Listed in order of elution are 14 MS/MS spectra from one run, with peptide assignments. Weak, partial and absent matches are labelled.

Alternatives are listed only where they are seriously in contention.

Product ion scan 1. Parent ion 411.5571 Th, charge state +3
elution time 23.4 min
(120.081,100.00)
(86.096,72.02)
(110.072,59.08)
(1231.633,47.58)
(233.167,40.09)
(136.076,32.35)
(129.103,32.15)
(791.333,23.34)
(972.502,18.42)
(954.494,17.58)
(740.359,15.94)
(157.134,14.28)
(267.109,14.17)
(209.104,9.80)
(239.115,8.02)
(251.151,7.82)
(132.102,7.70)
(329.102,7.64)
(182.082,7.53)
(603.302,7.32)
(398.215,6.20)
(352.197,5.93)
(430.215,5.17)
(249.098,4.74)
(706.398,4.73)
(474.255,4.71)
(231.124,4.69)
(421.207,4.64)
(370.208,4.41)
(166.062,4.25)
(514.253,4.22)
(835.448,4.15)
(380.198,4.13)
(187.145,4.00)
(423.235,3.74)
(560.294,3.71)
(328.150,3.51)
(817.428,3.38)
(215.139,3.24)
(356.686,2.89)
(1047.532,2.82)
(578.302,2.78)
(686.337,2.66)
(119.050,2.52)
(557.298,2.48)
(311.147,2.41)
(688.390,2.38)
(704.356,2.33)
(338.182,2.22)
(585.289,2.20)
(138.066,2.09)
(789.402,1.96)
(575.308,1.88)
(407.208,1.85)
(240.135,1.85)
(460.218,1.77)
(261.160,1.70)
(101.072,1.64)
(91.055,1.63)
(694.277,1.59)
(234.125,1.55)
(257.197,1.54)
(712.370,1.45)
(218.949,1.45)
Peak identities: 120.081 = Imm-F, 86.096 = Imm-L/I, 110.072 = Imm-H, 233.167 = a2+, 972.502 = y8+, 954.494 = y8-H2O+, 267.109 = internal HE, 209.104 = internal HA, 239.115 = internal HT, 251.151 = internal IH, 132.102 = y1+, 398.215 = b3+, 352.197 = y3-H2O+, 249.098 = internal HE-H2O, 706.398 = y6+, 474.255 = internal KHAH, 370.208 = y3+, 835.448 = y7+, 423.235 = y4-H2O+, 560.294 = y5-H2O+, 817.428 = y7-H2O+, 215.139 = y2-H2O+, 578.302 = y5+, 688.390 = y6-H2O+, 261.160 = b2+
Candidate: FIHEKHAHTI - very strong, 98%
Mods: none; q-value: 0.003

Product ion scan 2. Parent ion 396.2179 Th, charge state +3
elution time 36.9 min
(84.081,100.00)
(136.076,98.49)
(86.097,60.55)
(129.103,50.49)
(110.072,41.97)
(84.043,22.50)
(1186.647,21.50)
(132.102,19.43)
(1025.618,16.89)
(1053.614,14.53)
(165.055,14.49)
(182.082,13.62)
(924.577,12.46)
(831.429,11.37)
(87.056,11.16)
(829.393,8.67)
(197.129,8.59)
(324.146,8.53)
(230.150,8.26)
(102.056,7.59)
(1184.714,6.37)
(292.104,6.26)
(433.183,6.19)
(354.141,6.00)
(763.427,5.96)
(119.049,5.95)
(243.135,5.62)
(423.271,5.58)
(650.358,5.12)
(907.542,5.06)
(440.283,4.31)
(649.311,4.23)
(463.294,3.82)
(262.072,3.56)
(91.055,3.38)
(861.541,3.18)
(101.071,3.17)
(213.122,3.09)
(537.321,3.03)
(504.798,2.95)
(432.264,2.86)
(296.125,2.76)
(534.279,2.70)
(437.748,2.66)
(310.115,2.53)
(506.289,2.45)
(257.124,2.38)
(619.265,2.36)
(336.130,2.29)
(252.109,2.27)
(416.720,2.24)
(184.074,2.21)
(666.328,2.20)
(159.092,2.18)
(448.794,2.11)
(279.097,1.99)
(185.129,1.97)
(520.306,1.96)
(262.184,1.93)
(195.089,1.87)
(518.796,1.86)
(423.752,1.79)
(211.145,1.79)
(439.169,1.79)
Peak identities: 84.081 = Imm-K-NH3, 136.076 = Imm-Y, 86.097 = Imm-L/I, 110.072 = Imm-H, 1186.647 = precursor+, 182.082 = y1+, 87.056 = Imm-N, 829.393 = y6+, 230.150 = b2+, 433.183 = y3+, 213.122 = b2-NH3+, 296.125 = y2+, 437.748 = b7-NH3++, 619.265 = y4+, 159.092 = Imm-W, 279.097 = y2-NH3+
Candidate: KTKPLWHNY - very strong, 98%
Mods: none; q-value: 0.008

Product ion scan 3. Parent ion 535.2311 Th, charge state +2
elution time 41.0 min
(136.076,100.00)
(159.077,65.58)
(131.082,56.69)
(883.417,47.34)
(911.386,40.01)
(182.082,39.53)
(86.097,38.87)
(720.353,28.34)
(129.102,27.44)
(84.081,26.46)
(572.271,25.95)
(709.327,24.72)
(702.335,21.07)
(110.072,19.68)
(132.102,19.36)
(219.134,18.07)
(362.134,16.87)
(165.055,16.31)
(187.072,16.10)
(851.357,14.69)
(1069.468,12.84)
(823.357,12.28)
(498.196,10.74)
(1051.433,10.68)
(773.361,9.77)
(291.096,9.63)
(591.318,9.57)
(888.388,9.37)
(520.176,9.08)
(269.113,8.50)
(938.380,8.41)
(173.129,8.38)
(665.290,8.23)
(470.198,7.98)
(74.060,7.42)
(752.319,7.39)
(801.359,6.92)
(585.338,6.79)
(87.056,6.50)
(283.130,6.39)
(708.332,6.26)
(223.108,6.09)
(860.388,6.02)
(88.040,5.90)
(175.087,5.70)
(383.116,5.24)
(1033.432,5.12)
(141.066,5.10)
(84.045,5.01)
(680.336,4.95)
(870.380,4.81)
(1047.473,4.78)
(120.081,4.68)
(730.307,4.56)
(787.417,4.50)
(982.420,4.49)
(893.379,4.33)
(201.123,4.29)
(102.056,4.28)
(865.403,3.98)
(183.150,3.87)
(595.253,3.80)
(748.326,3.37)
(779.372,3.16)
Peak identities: no assignments
Candidate: no confident match

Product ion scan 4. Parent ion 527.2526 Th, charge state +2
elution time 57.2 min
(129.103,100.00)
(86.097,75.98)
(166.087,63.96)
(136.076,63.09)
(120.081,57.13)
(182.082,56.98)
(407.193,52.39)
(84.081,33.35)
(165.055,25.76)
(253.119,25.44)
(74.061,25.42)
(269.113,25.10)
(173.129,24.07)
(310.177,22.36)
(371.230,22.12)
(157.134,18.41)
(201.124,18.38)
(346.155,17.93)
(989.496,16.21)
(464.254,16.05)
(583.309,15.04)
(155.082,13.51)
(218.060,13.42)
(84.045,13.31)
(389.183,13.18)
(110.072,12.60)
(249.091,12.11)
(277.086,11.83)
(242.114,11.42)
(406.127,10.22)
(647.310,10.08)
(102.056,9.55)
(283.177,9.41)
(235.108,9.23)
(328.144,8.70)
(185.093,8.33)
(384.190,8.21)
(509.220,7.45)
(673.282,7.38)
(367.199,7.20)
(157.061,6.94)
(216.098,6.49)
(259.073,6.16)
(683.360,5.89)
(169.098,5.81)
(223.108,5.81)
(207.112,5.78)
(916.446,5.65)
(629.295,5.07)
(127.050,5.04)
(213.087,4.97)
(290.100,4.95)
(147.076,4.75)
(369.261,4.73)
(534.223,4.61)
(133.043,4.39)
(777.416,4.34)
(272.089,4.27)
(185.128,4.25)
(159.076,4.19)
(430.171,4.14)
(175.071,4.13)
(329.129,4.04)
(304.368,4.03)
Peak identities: no assignments
Candidate: no peptide assigned

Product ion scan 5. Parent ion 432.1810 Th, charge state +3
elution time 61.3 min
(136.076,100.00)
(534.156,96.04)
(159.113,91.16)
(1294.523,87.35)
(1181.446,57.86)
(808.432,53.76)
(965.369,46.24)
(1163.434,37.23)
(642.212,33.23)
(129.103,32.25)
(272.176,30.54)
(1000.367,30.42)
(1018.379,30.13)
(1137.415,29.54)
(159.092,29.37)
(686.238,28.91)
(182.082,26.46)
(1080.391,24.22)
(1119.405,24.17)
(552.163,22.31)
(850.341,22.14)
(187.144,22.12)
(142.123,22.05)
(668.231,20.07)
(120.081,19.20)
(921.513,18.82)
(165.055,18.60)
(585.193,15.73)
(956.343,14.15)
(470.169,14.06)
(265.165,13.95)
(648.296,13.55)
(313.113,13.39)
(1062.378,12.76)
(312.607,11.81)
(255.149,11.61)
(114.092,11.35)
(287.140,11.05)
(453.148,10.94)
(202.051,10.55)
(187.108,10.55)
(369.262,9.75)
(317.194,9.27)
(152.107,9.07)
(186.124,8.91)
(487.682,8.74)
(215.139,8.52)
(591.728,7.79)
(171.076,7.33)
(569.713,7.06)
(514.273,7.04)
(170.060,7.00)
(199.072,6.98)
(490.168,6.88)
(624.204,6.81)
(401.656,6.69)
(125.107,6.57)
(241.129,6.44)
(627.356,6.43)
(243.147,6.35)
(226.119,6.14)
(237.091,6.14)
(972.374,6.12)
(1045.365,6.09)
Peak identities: no assignments
Candidate: not identified

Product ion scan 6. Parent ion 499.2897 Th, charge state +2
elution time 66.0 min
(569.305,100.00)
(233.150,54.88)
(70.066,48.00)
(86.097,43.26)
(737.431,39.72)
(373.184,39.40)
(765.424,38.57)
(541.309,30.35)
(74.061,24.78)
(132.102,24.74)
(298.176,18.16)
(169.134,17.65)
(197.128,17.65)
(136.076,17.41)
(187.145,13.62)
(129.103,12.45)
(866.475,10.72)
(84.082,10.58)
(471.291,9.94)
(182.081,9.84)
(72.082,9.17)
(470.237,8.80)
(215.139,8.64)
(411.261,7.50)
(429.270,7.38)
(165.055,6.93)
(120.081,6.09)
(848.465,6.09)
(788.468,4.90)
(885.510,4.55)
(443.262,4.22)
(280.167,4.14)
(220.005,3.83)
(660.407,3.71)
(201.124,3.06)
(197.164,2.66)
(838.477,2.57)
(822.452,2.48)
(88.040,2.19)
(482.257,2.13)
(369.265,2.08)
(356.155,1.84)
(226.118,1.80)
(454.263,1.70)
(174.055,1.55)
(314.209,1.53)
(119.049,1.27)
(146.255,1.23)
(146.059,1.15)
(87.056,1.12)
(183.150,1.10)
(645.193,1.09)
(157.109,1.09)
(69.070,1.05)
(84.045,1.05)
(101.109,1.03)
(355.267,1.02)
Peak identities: 569.305 = b5+, 233.150 = y2+, 70.066 = Imm-P, 86.097 = Imm-L/I, 737.431 = a7+, 373.184 = b3+, 765.424 = b7+, 541.309 = a5+, 74.061 = Imm-T, 132.102 = y1+, 298.176 = internal PVT, 169.134 = internal PV-CO, 197.128 = internal PV, 866.475 = b8+, 72.082 = Imm-V, 470.237 = b4+, 215.139 = y2-H2O+, 411.261 = y4-H2O+, 429.270 = y4+, 848.465 = b8-H2O+, 280.167 = internal PVT-H2O, 201.124 = internal VT, 838.477 = a8+, 88.040 = Imm-D, 356.155 = b3-NH3+, 314.209 = y3-H2O+
Candidate: RTDPVPVTI - strong, 95%
Mods: none; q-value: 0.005

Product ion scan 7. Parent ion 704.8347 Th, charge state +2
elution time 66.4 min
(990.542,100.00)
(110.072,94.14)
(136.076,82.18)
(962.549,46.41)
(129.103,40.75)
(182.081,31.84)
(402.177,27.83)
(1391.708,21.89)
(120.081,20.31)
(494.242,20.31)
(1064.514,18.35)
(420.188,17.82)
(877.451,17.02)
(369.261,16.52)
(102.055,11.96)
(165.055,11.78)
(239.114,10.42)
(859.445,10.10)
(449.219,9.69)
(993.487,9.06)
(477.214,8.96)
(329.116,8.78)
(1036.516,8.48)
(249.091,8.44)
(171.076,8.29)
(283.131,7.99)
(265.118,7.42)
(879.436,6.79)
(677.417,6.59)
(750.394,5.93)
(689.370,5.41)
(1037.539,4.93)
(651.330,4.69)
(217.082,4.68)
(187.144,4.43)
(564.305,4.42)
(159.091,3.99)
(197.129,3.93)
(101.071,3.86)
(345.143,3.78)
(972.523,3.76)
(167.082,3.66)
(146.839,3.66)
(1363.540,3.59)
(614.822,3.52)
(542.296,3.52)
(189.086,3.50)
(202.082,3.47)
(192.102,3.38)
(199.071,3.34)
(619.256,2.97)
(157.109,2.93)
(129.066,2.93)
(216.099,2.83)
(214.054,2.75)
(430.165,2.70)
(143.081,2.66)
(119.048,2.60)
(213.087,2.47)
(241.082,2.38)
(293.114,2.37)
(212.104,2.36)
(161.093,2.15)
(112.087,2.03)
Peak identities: 136.076 = Imm-Y, 182.081 = y1+, 1064.514 = b9+, 102.055 = Imm-E, 993.487 = b8+, 1036.516 = a9+, 879.436 = b7+, 750.394 = b6+, 651.330 = b5+, 345.143 = y2+, 112.087 = Imm-R-NH3
Candidate: RYVTMVENAYY - strong, 95%
Mods: none; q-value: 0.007

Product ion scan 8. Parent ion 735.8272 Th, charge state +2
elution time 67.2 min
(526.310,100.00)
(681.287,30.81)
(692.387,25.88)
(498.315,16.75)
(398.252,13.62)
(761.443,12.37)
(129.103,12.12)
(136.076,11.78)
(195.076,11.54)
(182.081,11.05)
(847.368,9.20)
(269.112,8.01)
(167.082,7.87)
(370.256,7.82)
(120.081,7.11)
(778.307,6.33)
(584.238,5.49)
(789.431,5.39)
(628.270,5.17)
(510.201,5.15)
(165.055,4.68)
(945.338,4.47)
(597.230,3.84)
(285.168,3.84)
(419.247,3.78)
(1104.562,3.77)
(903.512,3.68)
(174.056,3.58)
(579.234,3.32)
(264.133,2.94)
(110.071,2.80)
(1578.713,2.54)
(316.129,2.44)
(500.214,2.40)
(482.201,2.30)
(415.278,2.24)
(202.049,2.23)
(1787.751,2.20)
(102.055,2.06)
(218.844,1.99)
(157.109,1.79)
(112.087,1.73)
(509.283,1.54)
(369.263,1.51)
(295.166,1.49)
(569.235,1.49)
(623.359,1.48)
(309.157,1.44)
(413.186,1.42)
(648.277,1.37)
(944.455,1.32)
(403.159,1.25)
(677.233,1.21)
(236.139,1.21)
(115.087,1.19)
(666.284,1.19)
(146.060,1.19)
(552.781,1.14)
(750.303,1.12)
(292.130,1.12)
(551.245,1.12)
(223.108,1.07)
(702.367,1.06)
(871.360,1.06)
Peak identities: no assignments
Candidate: no peptide assigned

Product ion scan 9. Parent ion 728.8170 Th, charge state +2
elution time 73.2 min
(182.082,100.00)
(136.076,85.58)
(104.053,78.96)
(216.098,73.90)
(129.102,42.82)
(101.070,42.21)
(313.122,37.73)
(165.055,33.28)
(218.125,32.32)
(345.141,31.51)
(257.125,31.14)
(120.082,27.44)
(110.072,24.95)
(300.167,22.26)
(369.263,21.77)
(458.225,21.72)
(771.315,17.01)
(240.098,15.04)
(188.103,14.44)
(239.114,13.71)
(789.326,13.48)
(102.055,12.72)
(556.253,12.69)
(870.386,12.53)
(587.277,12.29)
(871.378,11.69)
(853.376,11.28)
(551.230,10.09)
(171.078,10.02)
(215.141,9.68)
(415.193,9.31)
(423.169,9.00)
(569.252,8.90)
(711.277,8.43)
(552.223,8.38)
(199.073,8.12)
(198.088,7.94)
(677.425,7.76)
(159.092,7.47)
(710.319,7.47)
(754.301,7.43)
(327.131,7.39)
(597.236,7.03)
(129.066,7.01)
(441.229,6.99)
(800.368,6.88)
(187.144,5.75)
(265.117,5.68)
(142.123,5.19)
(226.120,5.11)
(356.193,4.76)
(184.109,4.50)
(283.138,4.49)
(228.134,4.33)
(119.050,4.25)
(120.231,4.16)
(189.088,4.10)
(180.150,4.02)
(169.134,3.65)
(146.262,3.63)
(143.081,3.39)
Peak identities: 182.082 = y1+, 136.076 = Imm-Y, 104.053 = Imm-M, 216.098 = b2+, 101.070 = Imm-Q, 313.122 = y2+, 345.141 = b3+, 257.125 = internal QQ, 458.225 = b4+, 771.315 = b7-H2O+, 188.103 = a2+, 789.326 = b7+, 102.055 = Imm-E, 870.386 = b8-H2O+, 871.378 = b8-NH3+, 551.230 = y4-H2O+, 423.169 = y3-H2O+, 569.252 = b5-H2O+, 199.073 = b2-NH3+, 198.088 = b2-H2O+, 327.131 = b3-H2O+, 356.193 = internal VQQ, 228.134 = internal VQ
Candidate: NTELEDSVQQMY - very strong, 99%
Mods: none; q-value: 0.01

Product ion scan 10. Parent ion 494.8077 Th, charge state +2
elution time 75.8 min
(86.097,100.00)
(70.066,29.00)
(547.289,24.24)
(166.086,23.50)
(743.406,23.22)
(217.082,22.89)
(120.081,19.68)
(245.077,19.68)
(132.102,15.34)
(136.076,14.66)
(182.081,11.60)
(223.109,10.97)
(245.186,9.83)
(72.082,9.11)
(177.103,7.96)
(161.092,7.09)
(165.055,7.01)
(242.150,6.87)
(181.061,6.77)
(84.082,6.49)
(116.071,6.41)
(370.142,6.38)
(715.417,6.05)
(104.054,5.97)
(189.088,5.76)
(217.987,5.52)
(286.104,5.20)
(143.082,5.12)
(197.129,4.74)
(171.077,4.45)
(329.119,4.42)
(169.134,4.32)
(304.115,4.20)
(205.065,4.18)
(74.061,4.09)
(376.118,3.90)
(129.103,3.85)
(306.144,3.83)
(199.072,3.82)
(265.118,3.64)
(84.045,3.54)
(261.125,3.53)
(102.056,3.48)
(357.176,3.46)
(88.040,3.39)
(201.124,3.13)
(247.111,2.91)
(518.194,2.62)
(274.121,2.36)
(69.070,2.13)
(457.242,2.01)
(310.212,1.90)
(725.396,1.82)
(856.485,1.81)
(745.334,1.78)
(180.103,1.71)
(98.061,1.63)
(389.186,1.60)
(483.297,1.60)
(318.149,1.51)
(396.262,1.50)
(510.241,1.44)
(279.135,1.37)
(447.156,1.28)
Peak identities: no assignments
Candidate: unassigned

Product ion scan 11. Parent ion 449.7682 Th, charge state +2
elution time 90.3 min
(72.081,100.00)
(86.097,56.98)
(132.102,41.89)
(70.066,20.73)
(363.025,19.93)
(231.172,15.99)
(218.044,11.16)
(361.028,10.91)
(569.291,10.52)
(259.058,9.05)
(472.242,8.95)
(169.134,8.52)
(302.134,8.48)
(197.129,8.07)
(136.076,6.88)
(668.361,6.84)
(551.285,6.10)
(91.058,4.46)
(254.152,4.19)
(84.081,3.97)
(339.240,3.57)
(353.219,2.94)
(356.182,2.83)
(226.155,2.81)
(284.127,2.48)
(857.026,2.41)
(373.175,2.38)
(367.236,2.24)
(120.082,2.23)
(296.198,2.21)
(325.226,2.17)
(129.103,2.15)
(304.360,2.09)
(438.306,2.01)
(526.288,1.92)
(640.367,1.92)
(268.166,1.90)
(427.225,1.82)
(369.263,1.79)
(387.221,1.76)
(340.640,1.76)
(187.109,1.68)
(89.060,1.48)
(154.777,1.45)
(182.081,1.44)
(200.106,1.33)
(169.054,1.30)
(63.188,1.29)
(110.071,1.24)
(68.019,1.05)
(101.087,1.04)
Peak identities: 72.081 = Imm-V, 86.097 = Imm-L/I, 132.102 = y1+, 70.066 = Imm-P, 231.172 = y2+, 569.291 = b6+, 472.242 = b5+, 169.134 = internal PV-CO, 302.134 = b3+, 197.129 = internal PV, 668.361 = b7+, 551.285 = b6-H2O+, 254.152 = internal GPV, 353.219 = internal GPVV, 284.127 = b3-H2O+, 373.175 = internal SDLG, 367.236 = internal LGPV, 296.198 = internal PVV, 640.367 = a7+, 268.166 = internal LGP, 187.109 = b2+
Candidate: VSDLGPVVL - strong, 90%
Mods: none; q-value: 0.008

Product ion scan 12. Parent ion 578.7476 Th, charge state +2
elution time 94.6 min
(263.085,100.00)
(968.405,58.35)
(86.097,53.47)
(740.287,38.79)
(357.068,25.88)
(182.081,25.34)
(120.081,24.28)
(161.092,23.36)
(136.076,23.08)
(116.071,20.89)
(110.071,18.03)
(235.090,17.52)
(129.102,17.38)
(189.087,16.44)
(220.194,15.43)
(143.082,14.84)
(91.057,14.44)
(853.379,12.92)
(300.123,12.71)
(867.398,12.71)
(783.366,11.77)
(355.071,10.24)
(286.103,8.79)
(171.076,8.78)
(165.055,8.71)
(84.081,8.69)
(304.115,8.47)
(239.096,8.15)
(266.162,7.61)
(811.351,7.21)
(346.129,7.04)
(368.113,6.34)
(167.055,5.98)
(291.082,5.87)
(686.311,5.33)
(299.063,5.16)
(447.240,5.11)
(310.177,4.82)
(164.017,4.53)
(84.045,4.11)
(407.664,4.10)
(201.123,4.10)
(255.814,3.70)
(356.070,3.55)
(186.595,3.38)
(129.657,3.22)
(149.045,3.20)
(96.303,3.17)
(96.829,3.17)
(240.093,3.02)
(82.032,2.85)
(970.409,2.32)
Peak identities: no assignments
Candidate: unidentified

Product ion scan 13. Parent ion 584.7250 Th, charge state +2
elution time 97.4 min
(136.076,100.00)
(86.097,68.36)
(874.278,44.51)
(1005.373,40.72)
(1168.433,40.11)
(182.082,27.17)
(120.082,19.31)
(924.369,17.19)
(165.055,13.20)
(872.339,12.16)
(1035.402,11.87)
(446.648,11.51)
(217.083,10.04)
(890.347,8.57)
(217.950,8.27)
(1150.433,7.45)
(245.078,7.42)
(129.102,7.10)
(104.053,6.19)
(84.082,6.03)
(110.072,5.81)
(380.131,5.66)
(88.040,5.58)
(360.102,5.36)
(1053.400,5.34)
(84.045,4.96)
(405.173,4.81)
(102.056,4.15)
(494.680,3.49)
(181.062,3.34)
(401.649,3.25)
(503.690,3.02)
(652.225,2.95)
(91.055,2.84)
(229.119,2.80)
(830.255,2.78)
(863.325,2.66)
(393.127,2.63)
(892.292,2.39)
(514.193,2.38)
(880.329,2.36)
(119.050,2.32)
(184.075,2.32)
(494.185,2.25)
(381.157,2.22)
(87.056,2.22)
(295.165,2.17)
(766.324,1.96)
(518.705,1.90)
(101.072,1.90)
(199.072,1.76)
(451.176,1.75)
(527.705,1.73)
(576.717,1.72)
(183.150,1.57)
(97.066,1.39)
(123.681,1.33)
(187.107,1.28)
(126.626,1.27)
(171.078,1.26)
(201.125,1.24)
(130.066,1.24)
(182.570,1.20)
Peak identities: no assignments
Candidate: no peptide assigned

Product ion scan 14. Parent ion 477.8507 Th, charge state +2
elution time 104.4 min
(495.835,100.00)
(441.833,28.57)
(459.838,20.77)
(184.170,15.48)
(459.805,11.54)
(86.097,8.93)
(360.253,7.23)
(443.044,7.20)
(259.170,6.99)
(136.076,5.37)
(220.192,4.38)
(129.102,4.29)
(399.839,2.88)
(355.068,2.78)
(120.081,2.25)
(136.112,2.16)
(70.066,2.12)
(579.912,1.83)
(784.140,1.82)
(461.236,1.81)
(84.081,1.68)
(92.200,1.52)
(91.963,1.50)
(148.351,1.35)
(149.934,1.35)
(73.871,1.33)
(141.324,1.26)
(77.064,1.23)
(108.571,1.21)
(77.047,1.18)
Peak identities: no assignments
Candidate: not identified

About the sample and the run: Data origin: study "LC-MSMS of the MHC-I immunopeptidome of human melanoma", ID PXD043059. The biological material was derived from Homo sapiens. Experimental condition: extract: MHC class I immunoprecipitated peptides. These are peptides measured without any protease digest. Instrument of acquisition: orbitrap.